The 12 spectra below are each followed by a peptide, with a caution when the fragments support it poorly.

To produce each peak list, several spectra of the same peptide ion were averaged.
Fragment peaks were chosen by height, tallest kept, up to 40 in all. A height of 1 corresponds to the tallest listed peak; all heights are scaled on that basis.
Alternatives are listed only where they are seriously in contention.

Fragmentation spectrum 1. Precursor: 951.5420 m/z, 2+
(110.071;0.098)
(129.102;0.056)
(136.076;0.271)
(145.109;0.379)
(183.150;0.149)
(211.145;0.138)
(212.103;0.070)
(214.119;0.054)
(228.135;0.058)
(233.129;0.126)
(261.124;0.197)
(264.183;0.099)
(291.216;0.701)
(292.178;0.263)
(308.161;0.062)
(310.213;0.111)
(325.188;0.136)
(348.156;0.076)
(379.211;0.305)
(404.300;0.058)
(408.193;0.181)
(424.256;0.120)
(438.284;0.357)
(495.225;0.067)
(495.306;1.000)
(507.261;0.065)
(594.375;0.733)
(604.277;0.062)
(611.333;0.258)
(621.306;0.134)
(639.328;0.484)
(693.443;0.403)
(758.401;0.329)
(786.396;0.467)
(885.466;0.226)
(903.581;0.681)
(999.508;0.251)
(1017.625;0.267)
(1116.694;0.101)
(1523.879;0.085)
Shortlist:
- (+144.10)-FSPYFVNPIVVGFK(+144.10) - very high, 99%
What each peak is: 291.22 = y1+, 438.28 = y2+, 495.31 = y3+, 594.38 = y4+, 693.44 = y5+, 903.58 = y7+, 1017.63 = y8+, 1116.69 = y9+, 1523.88 = y12+, 292.18 = b1+, 379.21 = b2+, 639.33 = b4+, 786.40 = b5+, 885.47 = b6+, 999.51 = b7+, 264.18 = a1+, 611.33 = a4+, 758.40 = a5+, 183.15 = internal-PI-CO, 211.15 = internal-PI, 212.10 = internal-NP, 214.12 = internal-VN, 233.13 = internal-PY-CO, 261.12 = internal-PY, 310.21 = internal-PIV, 325.19 = internal-NPI, 348.16 = internal-SPY, 408.19 = internal-PYF, 424.26 = internal-VNPI, 495.23 = internal-SPYF, 507.26 = internal-PYFV, 621.31 = internal-PYFVN, 136.08 = imm. Y, 145.11 = whole tag

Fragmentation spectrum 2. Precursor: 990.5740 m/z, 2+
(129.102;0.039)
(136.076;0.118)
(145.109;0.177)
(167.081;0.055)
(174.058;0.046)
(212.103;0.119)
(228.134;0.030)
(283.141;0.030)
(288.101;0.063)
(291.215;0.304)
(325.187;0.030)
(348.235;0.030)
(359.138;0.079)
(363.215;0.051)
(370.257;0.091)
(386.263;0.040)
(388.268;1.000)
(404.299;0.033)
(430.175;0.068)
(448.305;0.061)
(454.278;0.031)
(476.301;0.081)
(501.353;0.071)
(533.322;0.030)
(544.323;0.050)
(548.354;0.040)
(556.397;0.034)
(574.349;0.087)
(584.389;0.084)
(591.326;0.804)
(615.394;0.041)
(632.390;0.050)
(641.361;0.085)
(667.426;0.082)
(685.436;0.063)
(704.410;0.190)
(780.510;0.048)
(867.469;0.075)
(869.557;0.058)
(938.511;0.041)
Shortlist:
- (+144.10)-FALDIYANSLLNIPK(+144.10) - very high, 99%
What each peak is: 291.22 = y1+, 388.27 = y2+, 501.35 = y3+, 615.39 = y4+, 363.22 = b2+, 476.30 = b3+, 591.33 = b4+, 704.41 = b5+, 867.47 = b6+, 938.51 = b7+, 370.26 = y2-H2O+, 448.31 = a3+, 228.13 = internal-LN, 325.19 = internal-NIP, 136.08 = imm. Y, 145.11 = whole tag

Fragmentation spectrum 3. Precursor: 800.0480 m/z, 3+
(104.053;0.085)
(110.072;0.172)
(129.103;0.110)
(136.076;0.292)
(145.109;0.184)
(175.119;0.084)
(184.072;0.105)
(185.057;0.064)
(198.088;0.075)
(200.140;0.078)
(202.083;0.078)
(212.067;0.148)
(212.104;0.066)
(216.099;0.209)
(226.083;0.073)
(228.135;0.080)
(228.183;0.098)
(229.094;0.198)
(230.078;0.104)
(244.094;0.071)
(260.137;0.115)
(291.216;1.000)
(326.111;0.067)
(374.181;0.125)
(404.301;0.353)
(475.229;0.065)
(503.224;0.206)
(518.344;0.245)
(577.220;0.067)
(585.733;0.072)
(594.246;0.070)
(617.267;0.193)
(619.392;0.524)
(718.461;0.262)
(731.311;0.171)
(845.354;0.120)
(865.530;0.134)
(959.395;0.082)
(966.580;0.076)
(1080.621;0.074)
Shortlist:
- (+144.10)-DNENNNNNNMNTFVTNIK(+144.10) - very high, 99%
What each peak is: 291.22 = y1+, 404.30 = y2+, 518.34 = y3+, 619.39 = y4+, 718.46 = y5+, 865.53 = y6+, 966.58 = y7+, 1080.62 = y8+, 260.14 = b1+, 374.18 = b2+, 503.22 = b3+, 617.27 = b4+, 731.31 = b5+, 845.35 = b6+, 959.40 = b7+, 475.23 = a3+, 198.09 = internal-NT-H2O, 200.14 = internal-NI-CO, 216.10 = internal-NT, 226.08 = internal-NE-H2O, 228.14 = internal-NI, 229.09 = internal-NN, 244.09 = internal-NE, 104.05 = imm. M, 145.11 = whole tag

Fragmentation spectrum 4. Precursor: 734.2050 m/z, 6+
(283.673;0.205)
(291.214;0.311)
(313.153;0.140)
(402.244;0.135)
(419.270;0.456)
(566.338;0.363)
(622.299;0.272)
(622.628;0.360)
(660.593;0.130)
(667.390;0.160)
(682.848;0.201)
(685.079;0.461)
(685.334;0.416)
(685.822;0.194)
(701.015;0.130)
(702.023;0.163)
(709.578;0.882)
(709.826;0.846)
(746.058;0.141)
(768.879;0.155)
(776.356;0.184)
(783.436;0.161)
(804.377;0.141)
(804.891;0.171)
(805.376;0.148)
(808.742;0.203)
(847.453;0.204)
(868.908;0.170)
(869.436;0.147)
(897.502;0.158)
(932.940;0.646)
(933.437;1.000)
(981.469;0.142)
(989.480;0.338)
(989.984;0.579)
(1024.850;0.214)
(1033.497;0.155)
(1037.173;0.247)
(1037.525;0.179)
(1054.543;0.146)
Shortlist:
- (+144.10)-AQSETDTQSK(+144.10)NEQEISTQGQEVQK(+144.10)PAQGGESTFQK(+144.10) - high, 90%
What each peak is: 291.21 = y1+, 419.27 = y2+, 566.34 = y3+, 283.67 = y3++, 667.39 = y4+, 783.44 = y12++, 847.45 = y13++, 776.36 = b6+, 682.85 = b10++, 804.38 = b12++, 932.94 = b14++, 989.48 = b15++, 402.24 = y2-NH3+, 804.89 = b12++ M+1, 933.44 = b14++ M+1, 989.98 = b15++ M+1

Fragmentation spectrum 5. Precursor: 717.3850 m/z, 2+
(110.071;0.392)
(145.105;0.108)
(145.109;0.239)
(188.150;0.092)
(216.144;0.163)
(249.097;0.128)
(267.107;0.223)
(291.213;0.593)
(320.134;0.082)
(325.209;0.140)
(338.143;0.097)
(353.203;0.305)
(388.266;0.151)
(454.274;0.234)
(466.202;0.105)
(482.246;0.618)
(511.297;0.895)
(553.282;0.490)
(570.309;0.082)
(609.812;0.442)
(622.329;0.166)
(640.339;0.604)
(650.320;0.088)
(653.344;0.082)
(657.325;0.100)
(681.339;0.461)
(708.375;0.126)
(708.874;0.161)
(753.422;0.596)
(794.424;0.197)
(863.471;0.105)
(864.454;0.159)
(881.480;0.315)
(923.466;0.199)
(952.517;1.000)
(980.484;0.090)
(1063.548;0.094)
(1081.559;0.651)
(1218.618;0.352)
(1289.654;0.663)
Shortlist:
- (+144.10)-AHEAQLEGYK(+144.10) - very high, 99%
What each peak is: 291.21 = y1+, 454.27 = y2+, 511.30 = y3+, 640.34 = y4+, 753.42 = y5+, 881.48 = y6+, 952.52 = y7+, 1081.56 = y8+, 1218.62 = y9+, 609.81 = y9++, 216.14 = b1+, 353.20 = b2+, 482.25 = b3+, 553.28 = b4+, 681.34 = b5+, 794.42 = b6+, 923.47 = b7+, 980.48 = b8+, 622.33 = y4-H2O+, 863.47 = y6-H2O+, 864.45 = y6-NH3+, 1063.55 = y8-H2O+, 188.15 = a1+, 325.21 = a2+, 653.34 = a5+, 708.38 = p-H2O++, 708.87 = p-NH3++, 249.10 = internal-HE-H2O, 267.11 = internal-HE, 320.13 = internal-HEA-H2O, 338.14 = internal-HEA, 466.20 = internal-HEAQ, 110.07 = imm. H, 145.11 = whole tag

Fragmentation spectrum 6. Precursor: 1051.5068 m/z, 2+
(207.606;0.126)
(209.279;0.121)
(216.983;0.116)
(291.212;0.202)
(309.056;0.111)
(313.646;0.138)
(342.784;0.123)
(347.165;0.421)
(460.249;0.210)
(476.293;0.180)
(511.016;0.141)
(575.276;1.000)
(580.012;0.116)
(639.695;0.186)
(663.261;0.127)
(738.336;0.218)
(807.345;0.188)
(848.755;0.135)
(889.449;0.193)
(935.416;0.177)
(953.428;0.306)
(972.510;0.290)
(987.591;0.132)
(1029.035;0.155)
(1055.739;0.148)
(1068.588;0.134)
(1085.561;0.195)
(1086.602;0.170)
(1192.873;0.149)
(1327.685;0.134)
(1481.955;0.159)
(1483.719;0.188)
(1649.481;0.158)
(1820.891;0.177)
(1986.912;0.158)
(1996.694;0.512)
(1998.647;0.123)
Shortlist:
- (+144.10)-DSIDYSQLM(+15.99)GQNNNAK(+144.10) - very high, 99%
What each peak is: 291.21 = y1+, 476.29 = y3+, 889.45 = y7+, 347.17 = b2+, 460.25 = b3+, 575.28 = b4+, 738.34 = b5+, 953.43 = b7+, 1085.56 = y9-CH4SO+, 935.42 = b7-H2O+

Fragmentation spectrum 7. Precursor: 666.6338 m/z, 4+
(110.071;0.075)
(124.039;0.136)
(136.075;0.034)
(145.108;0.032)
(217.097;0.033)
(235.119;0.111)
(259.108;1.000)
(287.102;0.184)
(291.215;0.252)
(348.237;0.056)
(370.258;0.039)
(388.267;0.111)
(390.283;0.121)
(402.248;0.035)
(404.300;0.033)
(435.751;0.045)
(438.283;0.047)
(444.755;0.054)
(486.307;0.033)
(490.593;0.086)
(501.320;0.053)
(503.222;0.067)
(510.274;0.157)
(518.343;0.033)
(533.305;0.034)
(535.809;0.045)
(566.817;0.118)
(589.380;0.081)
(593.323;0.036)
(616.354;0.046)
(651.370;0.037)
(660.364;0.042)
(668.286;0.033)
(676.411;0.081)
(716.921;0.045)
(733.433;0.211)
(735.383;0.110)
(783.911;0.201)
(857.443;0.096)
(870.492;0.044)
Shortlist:
- (+144.10)-ENDK(+144.10)IMLVGSAESLVEK(+144.10)PK(+144.10) - high, 90%
What each peak is: 291.22 = y1+, 388.27 = y2+, 716.92 = y11++, 503.22 = b3+, 444.76 = b5++, 510.27 = b6++, 566.82 = b7++, 616.35 = b8++, 370.26 = y2-H2O+, 870.49 = b5-H2O+, 435.75 = b5-H2O++, 501.32 = internal-DK(+144.10)I, 145.11 = whole tag

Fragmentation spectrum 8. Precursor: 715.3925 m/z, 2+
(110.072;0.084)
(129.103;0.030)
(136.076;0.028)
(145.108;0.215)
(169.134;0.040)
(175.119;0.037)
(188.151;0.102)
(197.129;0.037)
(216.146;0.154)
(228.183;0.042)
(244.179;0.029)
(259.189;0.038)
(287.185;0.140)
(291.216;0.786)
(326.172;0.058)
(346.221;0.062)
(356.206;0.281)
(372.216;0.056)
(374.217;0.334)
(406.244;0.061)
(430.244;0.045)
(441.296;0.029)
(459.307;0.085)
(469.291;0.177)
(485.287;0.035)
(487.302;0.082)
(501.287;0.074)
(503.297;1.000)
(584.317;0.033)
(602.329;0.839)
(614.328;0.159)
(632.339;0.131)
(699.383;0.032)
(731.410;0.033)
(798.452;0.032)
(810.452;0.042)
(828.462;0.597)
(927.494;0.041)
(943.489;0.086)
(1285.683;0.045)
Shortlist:
- (+144.10)-AASIDPVEPDK(+144.10) - very high, 99%
What each peak is: 291.22 = y1+, 406.24 = y2+, 503.30 = y3+, 632.34 = y4+, 731.41 = y5+, 828.46 = y6+, 943.49 = y7+, 216.15 = b1+, 287.19 = b2+, 374.22 = b3+, 487.30 = b4+, 602.33 = b5+, 699.38 = b6+, 798.45 = b7+, 927.49 = b8+, 485.29 = y3-H2O+, 614.33 = y4-H2O+, 810.45 = y6-H2O+, 356.21 = b3-H2O+, 469.29 = b4-H2O+, 584.32 = b5-H2O+, 188.15 = a1+, 259.19 = a2+, 346.22 = a3+, 459.31 = a4+, 169.13 = internal-PV-CO, 197.13 = internal-PV, 326.17 = internal-IDP, 145.11 = whole tag

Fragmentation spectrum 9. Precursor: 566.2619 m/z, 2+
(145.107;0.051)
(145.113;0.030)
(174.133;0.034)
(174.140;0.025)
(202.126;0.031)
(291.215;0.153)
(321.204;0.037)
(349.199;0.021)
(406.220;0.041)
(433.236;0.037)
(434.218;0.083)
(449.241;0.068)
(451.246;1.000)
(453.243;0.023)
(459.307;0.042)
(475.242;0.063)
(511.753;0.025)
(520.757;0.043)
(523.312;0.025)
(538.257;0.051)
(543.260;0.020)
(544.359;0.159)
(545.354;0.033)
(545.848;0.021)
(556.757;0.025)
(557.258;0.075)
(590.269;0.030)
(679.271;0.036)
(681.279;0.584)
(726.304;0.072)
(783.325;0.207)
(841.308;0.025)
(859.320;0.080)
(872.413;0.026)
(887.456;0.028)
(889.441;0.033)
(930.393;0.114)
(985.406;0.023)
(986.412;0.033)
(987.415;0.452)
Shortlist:
- (+144.10)-GFGC(+57.02)DC(+57.02)K(+144.10) - very high, 99%
What each peak is: 291.22 = y1+, 451.25 = y2+, 726.30 = y4+, 783.33 = y5+, 930.39 = y6+, 349.20 = b2+, 406.22 = b3+, 681.28 = b5+, 841.31 = b6+, 433.24 = y2-H2O+, 434.22 = y2-NH3+, 321.20 = a2+, 557.26 = p-H2O++, 145.11 = whole tag

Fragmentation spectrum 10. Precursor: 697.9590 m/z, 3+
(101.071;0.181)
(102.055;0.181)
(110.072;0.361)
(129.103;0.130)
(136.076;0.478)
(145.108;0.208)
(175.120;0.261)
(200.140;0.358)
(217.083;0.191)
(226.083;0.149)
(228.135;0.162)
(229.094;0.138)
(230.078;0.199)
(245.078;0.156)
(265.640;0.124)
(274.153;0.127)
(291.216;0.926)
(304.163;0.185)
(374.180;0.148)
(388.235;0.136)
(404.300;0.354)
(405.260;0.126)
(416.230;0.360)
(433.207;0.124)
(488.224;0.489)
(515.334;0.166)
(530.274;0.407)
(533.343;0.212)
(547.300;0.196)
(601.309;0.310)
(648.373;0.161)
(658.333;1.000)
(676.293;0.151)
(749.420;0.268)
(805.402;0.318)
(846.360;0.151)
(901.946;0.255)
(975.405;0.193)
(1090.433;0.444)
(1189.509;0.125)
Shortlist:
- (+144.10)-DGVNQFVDES(+79.97)TNEEER - low, 60%
- (+144.10)-DGVNQFVDEST(+79.97)NEEER - very low, 35%
What each peak is, taking the likeliest candidate: 175.12 = y1+, 304.16 = y2+, 433.21 = y3+, 676.29 = y5+, 416.23 = b3+, 530.27 = b4+, 658.33 = b5+, 805.40 = b6+, 846.36 = y7-H3PO4+, 975.41 = y8-H3PO4+, 1090.43 = y9-H3PO4+, 1189.51 = y10-H3PO4+, 388.24 = a3+, 217.08 = internal-DE-CO, 245.08 = internal-DE, 101.07 = imm. Q, 102.06 = imm. E, 145.11 = whole tag

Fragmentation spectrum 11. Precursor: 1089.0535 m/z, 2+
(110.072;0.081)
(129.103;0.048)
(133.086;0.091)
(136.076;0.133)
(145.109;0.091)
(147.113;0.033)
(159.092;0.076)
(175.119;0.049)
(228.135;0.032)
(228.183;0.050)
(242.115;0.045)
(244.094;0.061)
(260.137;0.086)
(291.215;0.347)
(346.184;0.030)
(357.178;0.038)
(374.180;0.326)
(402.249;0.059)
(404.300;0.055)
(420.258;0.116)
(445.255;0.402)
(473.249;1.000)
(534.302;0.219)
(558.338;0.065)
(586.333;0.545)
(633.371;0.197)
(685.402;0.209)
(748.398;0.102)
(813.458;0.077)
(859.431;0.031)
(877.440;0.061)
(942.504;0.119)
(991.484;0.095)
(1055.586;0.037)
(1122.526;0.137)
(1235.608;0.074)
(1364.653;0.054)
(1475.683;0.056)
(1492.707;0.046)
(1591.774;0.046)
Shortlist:
- (+144.10)-DNVIVQEIMNEDVNEK(+144.10) - very high, 99%
What each peak is: 291.22 = y1+, 420.26 = y2+, 534.30 = y3+, 633.37 = y4+, 748.40 = y5+, 877.44 = y6+, 991.48 = y7+, 1122.53 = y8+, 1235.61 = y9+, 1364.65 = y10+, 1492.71 = y11+, 1591.77 = y12+, 260.14 = b1+, 374.18 = b2+, 473.25 = b3+, 586.33 = b4+, 685.40 = b5+, 813.46 = b6+, 942.50 = b7+, 1055.59 = b8+, 402.25 = y2-H2O+, 859.43 = y6-H2O+, 1475.68 = y11-NH3+, 346.18 = a2+, 445.26 = a3+, 558.34 = a4+, 228.14 = internal-VQ, 244.09 = internal-NE, 357.18 = internal-VQE, 145.11 = whole tag

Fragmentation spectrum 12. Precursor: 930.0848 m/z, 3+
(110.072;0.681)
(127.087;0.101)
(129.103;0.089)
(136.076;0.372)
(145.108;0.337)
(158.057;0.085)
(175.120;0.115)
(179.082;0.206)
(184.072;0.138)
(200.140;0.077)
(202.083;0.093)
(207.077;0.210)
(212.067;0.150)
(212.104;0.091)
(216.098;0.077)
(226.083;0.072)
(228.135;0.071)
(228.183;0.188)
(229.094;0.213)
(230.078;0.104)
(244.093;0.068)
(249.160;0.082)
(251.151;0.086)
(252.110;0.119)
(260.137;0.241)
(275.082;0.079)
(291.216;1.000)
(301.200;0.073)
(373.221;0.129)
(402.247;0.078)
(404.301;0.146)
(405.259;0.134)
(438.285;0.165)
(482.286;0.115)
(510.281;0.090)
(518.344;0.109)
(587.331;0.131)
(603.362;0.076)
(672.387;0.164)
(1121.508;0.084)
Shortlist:
- (+144.10)-DLHNC(+57.02)NFS(+79.97)NSSDK(+144.10)NDSFFK(+144.10) - very low, 35%
- (+144.10)-DLHNC(+57.02)NFSNS(+79.97)SDK(+144.10)NDSFFK(+144.10) - very low, 30%
- (+144.10)-DLHNC(+57.02)NFSNSS(+79.97)DK(+144.10)NDSFFK(+144.10) - very low, 25%
What each peak is, taking the likeliest candidate: 291.22 = y1+, 438.29 = y2+, 672.39 = y4+, 587.33 = y7++, 260.14 = b1+, 373.22 = b2+, 510.28 = b3+, 482.29 = a3+, 184.07 = internal-NS-H2O, 202.08 = internal-NS, 230.08 = internal-ND, 251.15 = internal-LH, 252.11 = internal-HN, 275.08 = internal-NC(+57.02), 110.07 = imm. H, 145.11 = whole tag

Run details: The sample is from Plasmodium falciparum. Spectra were acquired by HCD fragmentation.